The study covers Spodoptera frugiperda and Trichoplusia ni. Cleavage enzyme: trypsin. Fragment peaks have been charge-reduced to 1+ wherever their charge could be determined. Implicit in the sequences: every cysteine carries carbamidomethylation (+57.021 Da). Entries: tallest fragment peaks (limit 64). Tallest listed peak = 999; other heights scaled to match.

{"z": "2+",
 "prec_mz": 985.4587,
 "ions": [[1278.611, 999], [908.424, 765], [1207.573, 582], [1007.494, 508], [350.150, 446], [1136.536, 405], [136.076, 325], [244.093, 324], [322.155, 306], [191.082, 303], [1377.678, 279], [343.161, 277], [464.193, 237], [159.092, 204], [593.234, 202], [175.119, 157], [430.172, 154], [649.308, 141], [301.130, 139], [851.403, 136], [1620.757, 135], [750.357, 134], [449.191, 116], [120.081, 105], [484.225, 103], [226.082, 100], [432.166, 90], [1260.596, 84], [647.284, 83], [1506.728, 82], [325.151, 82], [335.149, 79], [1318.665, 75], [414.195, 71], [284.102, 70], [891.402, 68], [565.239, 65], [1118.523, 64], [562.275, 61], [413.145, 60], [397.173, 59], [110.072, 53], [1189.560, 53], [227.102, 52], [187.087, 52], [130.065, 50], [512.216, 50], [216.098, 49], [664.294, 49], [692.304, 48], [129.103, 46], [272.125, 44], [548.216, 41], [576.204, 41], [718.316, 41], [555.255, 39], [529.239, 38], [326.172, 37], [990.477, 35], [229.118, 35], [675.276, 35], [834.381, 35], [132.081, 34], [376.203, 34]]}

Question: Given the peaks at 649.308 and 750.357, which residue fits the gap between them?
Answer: Observed 101.049, residue mass 101.048, matched to threonine (T).

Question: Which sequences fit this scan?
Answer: YWNEVAAEVGTTSLNCR 99%

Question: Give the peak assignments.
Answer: 136.076 (Y immonium) | 159.092 (W immonium) | 175.119 (y1+) | 216.098 (int. NE-CO) | 226.082 (int. NE-H2O) | 229.118 (int. EV) | 244.093 (int. NE) | 272.125 (int. AAE) | 301.130 (int. WN) | 322.155 (a2+) | 325.151 (int. NEV-H2O) | 335.149 (y2+) | 343.161 (int. NEV) | 350.150 (b2+) | 414.195 (int. NEVA) | 430.172 (int. WNE) | 432.166 (y3-NH3+) | 449.191 (y3+) | 464.193 (b3+) | 529.239 (int. WNEV) | 562.275 (y4+) | 565.239 (a4+) | 576.204 (b4-NH3+) | 593.234 (b4+) | 649.308 (y5+) | 675.276 (b5-NH3+) | 692.304 (b5+) | 750.357 (y6+) | 834.381 (b7+) | 851.403 (y7+) | 891.402 (y8-NH3+) | 908.424 (y8+) | 1007.494 (y9+) | 1118.523 (y10-H2O+) | 1136.536 (y10+) | 1189.560 (y11-H2O+) | 1207.573 (y11+) | 1260.596 (y12-H2O+) | 1278.611 (y12+) | 1377.678 (y13+) | 1506.728 (y14+) | 1620.757 (y15+)

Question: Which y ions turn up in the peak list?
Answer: y1, y2, y3, y4, y5, y6, y7, y8, y9, y10, y11, y12, y13, y14 and y15.

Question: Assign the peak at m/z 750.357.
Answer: It is y6+ at m/z 750.357: the last 6 residues (TSLNCR), charge 1+.